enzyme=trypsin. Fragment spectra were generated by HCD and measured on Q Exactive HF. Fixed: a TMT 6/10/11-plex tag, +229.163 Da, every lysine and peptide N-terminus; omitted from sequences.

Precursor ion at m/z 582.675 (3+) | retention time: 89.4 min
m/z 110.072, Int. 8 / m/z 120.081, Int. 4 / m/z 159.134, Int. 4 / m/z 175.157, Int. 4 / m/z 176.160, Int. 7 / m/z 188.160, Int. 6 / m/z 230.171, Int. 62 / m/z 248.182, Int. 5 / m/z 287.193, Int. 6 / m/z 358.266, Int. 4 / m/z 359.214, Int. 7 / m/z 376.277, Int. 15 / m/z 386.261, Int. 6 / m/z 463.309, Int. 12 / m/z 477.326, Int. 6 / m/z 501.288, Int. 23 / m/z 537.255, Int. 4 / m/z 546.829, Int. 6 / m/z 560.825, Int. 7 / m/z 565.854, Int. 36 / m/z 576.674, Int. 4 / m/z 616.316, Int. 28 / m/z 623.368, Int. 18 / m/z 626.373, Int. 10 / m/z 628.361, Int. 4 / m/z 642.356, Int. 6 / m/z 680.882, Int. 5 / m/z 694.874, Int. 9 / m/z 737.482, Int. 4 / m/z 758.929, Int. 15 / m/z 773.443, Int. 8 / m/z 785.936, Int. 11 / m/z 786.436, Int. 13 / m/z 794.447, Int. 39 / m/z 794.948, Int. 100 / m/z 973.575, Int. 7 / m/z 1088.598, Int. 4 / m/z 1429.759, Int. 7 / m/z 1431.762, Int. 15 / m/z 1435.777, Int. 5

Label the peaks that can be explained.
376.277  y1 +K
463.309  y2 +S
626.373  y3 +Y
773.443  y4 +F
565.854  y5++ +K
623.368  y6++ +D
680.882  y7++ +D
287.193  b1 +G
386.261  b2 +V
501.288  b3 +D
616.316  b4 +D
973.575  b5 +K
560.825  b6++ +F
642.356  b7++ +Y
358.266  a2
576.674  p-H2O+++
120.081  Imm-F
230.171  intact tag

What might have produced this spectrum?
1. GVDDKFYSK, almost certain

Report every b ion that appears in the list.
b1, b2, b3, b4, b5, b6 and b7.

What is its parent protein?
Tubulin-folding cofactor B (TBCB, Q99426), residues 58 to 66.

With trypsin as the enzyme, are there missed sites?
1, located after K5.

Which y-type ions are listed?
y1, y2, y3, y4, y5, y6 and y7.